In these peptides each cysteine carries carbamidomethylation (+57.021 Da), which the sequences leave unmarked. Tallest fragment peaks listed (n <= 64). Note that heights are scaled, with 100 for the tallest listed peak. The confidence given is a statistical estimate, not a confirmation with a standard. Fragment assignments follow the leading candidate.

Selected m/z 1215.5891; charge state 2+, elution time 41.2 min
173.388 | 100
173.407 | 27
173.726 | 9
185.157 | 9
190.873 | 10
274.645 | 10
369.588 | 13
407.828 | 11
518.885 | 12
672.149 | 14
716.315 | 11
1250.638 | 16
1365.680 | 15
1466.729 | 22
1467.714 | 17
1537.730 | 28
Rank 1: unidentified

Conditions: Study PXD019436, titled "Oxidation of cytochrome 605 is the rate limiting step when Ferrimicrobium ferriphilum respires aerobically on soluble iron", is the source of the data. The sample was sourced from Ferrimicrobium acidiphilum DSM 19497. Recorded for this sample: run type: fraction series; strain: DSM 19497; material: cells; fraction: basic reverse phase fraction 07. Peptides were produced with trypsin as the protease. MS2 spectra: HCD, acquired on Orbitrap Fusion.